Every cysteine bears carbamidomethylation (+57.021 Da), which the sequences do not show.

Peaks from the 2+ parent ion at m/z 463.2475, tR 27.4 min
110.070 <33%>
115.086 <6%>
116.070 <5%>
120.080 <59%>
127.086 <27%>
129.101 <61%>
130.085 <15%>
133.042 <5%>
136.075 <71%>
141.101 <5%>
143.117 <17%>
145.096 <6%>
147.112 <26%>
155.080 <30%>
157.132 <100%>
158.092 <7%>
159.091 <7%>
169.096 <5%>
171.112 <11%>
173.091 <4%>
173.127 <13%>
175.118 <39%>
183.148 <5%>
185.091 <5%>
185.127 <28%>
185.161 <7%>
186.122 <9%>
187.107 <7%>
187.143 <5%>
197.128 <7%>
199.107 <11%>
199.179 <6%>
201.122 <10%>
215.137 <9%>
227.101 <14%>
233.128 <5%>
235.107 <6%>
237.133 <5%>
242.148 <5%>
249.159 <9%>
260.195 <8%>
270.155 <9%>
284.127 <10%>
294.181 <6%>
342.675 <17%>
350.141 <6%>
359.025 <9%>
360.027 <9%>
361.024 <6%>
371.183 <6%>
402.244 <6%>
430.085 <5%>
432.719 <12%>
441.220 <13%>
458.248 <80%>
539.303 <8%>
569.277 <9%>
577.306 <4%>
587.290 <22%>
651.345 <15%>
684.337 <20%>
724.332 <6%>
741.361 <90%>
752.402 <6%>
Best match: ALGPEPWR
Confidence: probable, 85%
Lower-ranked matches: AIGPEPWR - unlikely, 15%
These differ only by I and L, which have the same mass.
Calculated monoisotopic mass: 924.4818 Da | Precursor error: -1.4 ppm | Share of listed intensity explained: 52% | Backbone bonds with an ion: 5 of 7 | Order not shown by the fragments: A1-L2, P6-W7
Identified fragments for the first candidate:
127.086 int GP-CO
143.117 int LG-CO
155.080 int GP
157.132 a2
158.092 y1-NH3
159.091 Imm-W
171.112 int LG
175.118 y1
185.127 b2
199.107 int PE-CO
227.101 int PE
242.148 b3
342.675 y5²⁺
371.183 y6²⁺
441.220 y3-NH3
458.248 y3
569.277 y4-H2O
587.290 y4
684.337 y5
724.332 y6-NH3
741.361 y6

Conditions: Digested with trypsin. Instrument and fragmentation method: Orbitrap Exploris 480, HCD.